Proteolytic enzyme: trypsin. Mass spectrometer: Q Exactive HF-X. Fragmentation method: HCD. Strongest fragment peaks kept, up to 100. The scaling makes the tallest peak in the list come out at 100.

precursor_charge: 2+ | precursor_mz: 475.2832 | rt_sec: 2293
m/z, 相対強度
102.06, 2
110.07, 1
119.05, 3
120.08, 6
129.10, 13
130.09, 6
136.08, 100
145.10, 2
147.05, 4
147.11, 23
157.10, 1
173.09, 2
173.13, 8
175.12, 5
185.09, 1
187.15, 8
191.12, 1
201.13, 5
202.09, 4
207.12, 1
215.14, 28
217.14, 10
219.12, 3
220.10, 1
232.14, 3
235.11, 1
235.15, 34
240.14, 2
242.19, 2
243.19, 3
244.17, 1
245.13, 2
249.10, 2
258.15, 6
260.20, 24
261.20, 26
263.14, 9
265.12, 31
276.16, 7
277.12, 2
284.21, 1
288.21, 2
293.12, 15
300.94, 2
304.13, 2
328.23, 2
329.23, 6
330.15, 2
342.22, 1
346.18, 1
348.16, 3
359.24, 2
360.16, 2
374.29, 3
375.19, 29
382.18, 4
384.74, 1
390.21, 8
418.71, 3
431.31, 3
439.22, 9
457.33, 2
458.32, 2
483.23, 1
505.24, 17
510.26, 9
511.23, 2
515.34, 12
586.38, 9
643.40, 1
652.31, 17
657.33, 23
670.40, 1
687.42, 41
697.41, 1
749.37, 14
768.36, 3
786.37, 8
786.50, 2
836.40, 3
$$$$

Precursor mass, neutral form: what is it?
948.552 Da, found by subtracting 1.00728 from the m/z and multiplying the difference by 2.

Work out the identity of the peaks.
y1 (175.12), y2 (288.21), y3 (359.24), y4 (458.32), y5 (515.34), y6 (586.38), y7 (687.42), y8 (786.50), b2 (263.14), y3-NH3 (342.22), y7-NH3 (670.40), y8-H2O++ (384.74), b2-H2O (245.13), b3-H2O (346.18), a2 (235.15), immonium Y (136.08)

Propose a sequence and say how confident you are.
YVTAGVAIR, probability 99%
Another precursor seems to contribute: ISPFDSAGR (2+, m/z 475.25): b2 (201.13), y2 (232.14), y4 (390.21), y5 (505.24), y6 (652.31), y7 (749.37), y8 (836.40)